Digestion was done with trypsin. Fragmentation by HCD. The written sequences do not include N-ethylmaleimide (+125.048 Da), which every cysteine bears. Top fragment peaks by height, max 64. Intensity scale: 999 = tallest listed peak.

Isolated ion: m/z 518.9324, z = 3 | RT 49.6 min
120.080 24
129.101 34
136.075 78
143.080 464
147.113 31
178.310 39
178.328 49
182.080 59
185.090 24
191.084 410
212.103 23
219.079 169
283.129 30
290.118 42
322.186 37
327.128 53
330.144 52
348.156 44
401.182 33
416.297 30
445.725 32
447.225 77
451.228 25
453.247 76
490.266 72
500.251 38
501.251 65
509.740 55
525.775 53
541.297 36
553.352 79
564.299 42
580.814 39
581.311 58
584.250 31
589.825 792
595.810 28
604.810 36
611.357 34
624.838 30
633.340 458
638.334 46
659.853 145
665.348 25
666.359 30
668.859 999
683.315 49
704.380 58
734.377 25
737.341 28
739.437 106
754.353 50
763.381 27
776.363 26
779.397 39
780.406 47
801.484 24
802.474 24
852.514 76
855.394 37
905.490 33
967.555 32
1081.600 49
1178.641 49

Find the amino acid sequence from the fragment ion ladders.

A precursor at m/z 518.9324 with charge 3+ means a neutral mass of 1553.775 Da.

Series: y; read from: C-terminus; start: water plus a proton (19.018):
y1 147.113: +128.095 = K
y3 416.297: +269.184 = tentatively L/I + R, order unknown
y4 553.352: +137.055 = H
y5 739.437: +186.085 = W
y6 852.514: +113.077 = L/I
y7 967.555: +115.041 = D
y8 1081.600: +114.045 = N
y9 1178.641: +97.041 = P
From the final y ion to the whole peptide (MH+): 376.14 = an open gap

For the b series, read from the N-terminus and start from a proton (1.007):
b2 219.079: +218.072 = tentatively A + M(+15.99), or M + S, order unknown
b3 290.118: +71.039 = A

From b 290.118, y 1178.641 and the neutral mass: 87.03 = S

Reading, N- to C-terminus: <gap 218.072>ASPNDLWH<gap 269.184>K (unresolved stretches are given as masses). Any L could be I.

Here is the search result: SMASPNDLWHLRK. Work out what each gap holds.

218.072: SM, 218.073 by calculation
269.184: LR, 269.185 by calculation
Total: 1553.777 Da calculated, 1553.775 Da from the precursor.

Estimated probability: 99%
Marked peaks: y11++ 668.859, y9++ 589.825, y10++ 633.340, a2 191.084, b2 219.079, y11-H2O++ 659.853, y5 739.437, y4 553.352, y6 852.514, y9-NH3++ 581.311, int. PND 327.128, y8 1081.600, y9 1178.641, b3 290.118, y9-H2O++ 580.814, y8++ 541.297, y1-H2O 129.101, y7 967.555, y1 147.113, y10-NH3++ 624.838, y3 416.297, y12++ 734.377, int. SP 185.090, int. PN 212.103